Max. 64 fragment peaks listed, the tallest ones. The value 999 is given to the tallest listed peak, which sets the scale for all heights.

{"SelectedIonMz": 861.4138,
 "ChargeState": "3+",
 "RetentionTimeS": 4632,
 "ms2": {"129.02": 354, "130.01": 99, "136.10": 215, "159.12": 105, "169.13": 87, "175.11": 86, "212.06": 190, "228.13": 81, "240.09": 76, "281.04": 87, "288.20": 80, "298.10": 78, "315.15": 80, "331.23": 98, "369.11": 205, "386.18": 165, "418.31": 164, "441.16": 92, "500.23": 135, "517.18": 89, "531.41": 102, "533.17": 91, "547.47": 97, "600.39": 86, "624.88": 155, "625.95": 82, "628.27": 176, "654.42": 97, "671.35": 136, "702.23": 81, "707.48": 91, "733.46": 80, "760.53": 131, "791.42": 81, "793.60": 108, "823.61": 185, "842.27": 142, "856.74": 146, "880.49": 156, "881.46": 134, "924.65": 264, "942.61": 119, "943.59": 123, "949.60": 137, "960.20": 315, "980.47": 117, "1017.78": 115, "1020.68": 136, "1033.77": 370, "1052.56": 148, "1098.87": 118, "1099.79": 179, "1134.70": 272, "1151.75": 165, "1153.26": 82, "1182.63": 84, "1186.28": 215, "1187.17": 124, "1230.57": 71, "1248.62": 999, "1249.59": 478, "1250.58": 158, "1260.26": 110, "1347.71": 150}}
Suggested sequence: NPCAMFASGEVKVPVGDSFLDSPSK - near certain, 99%
Chemical formula: C113H176N28O37S2; Monoisotopic mass: 2581.2193 Da; Bond coverage: 14 of 24; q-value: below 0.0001; From protein: Supervillin (Svil, Q8K4L3); Residues: 1056-1080
Explained peaks:
mz,ion
129.02,y1-H2O+
212.06,b2+
298.10,b3-NH3+
315.15,b3+
331.23,y3+
369.11,b4-NH3+
386.18,b4+
418.31,y4+
500.23,b5-NH3+
517.18,b5+
533.17,y5+
624.88,y12++
733.46,y21+++
791.42,y23+++
823.61,y24+++
880.49,y8+
924.65,y18++
960.20,y19++
980.47,a10+
1033.77,y20++
1052.56,y10+
1134.70,y22++
1186.28,y23++
1230.57,y12-H2O+
1248.62,y12+
1249.59,y12+ isotope
1347.71,y13+

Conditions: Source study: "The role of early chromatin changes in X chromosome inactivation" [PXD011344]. Biological source: Mus musculus. Conditions of this sample: strain: TX1072 female embryonic stem cell line or derived clone; material: embryonic stem cell nuclear extract; extract: anti-FLAG immunoprecipitation, on-bead digest. The proteins had been digested by trypsin. Fragment spectra were generated by HCD and measured on Orbitrap Fusion. Fragment m/z values are accurate only to about 0.5.